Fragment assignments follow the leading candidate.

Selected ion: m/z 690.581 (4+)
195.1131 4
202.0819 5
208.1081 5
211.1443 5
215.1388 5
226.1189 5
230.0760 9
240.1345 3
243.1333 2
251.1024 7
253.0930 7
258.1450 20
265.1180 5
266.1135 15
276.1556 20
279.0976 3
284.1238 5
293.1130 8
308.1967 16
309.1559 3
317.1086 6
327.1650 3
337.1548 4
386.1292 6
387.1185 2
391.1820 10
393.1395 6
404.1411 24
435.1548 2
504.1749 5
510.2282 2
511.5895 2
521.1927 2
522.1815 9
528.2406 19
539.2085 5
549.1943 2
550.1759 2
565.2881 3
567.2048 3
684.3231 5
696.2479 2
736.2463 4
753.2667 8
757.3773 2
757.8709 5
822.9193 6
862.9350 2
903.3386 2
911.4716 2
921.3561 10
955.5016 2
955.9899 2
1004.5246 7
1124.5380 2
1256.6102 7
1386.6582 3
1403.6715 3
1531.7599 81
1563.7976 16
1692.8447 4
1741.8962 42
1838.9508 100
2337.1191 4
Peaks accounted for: 276.16 [y2 +EK], 391.18 [y3 +D], 528.24 [y4 +H], 684.32 [y6 +GV], 1124.54 [y10], 1531.76 [y14], 822.92 [y15^2 +L], 1741.90 [y16 +P], 1838.95 [y17 +P], 955.50 [y18^2 +A], 404.14 [b4], 567.20 [b5 +Y], 696.25 [b6 +E], 753.27 [b7 +G], 921.36 [b9 +PA], 258.15 [y2-18], 510.23 [y4-18], 757.38 [y14-18^2], 757.87 [y14-17^2], 862.94 [y16-17^2], 911.47 [y17-17^2], 386.13 [b4-18], 387.12 [b4-17], 549.19 [b5-18], 550.18 [b5-17], 736.25 [b7-17], 903.34 [b9-18], 539.21 [a5], 195.11 [int(PP)], 202.08 [int(SN)], 211.14 [int(PL)], 226.12 [int(GPA)], 230.08 [int(ND)], 251.10 [int(DY-28)], 253.09 [int(HD)], 265.12 [int(YE-28)], 266.11 [int(EGP-18)], 279.10 [int(DY)], 284.12 [int(EGP)], 293.11 [int(YE)], 308.20 [int(PPL)], 317.11 [int(SND)], 393.14 [int(NDY)], 522.18 [int(NDYE)]
Possible identities:
  SSNDYEGPAPPLPGPRPSQQGVHDEK, 0.99
Modified residues: none; Calculated monoisotopic mass: 2758.2947 Da; Explained intensity: 86%; Protein: Ysc84 actin-binding domain-containing protein (BJF96_g4041, A0A2J8C6X9); Taxon: Verticillium dahliae; Measured neutral mass: 2758.295 Da

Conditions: The sample is from Verticillium dahliae JR2. Sample details: strain: JR2; material: mycelium; medium: potato dextrose medium; time: 5 days growth; extract: GFP-Trap pull-down eluate. Enzyme used for proteolysis: trypsin. Measurements were performed with Q Exactive HF as the instrument. These are deconvoluted peaks, so an ion of higher charge, the precursor included, can appear at its 1+ m/z.